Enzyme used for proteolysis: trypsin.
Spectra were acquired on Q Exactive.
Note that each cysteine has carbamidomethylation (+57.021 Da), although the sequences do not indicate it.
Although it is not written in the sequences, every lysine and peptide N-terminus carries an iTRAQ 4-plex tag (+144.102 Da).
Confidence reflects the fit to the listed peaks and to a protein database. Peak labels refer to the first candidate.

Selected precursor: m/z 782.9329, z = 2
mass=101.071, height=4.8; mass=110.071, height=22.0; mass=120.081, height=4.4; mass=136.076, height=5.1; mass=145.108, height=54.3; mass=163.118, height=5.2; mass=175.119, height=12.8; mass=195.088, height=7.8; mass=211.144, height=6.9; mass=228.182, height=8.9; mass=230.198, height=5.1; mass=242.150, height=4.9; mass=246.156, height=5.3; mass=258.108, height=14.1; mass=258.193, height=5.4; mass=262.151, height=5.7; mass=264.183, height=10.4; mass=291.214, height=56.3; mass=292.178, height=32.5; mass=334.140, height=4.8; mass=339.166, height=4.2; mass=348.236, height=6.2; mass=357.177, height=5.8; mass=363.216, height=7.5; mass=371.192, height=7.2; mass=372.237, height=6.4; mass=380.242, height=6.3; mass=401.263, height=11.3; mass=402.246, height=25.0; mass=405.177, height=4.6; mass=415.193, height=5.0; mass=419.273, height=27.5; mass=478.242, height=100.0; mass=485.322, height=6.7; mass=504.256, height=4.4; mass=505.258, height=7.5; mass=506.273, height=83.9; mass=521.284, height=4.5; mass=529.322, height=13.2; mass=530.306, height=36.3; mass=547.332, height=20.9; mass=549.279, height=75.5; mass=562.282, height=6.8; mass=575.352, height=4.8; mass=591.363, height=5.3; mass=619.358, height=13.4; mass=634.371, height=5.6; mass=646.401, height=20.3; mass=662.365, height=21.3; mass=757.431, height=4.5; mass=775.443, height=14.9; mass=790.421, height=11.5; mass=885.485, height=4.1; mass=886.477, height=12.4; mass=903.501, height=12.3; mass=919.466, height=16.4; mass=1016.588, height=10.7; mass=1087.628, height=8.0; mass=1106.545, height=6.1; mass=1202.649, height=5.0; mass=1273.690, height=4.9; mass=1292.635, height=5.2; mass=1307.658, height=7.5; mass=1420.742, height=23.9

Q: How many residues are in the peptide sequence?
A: Residues: 11.

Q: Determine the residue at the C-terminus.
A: Lysine [K].

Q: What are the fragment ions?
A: 101.071 (Q immonium), 120.081 (F immonium), 145.108 (intact tag), 242.150 (internal-IQ), 258.108 (internal-QE), 264.183 (a1), 291.214 (y1), 292.178 (b1), 339.166 (internal-QEV-H2O), 357.177 (internal-QEV), 363.216 (b2), 371.192 (internal-IQE), 401.263 (y2-H2O), 402.246 (y2-NH3), 419.273 (y2), 478.242 (b3), 521.284 (a4), 529.322 (y3-H2O), 530.306 (y3-NH3), 547.332 (y3), 549.279 (b4), 634.371 (a5), 646.401 (y4), 662.365 (b5), 757.431 (y5-H2O), 775.443 (y5), 790.421 (b6), 885.485 (y6-H2O), 886.477 (y6-NH3), 903.501 (y6), 919.466 (b7), 1016.588 (y7), 1087.628 (y8), 1202.649 (y9), 1273.690 (y10)

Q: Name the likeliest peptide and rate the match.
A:
#1 FADAIQEVQQK	0.99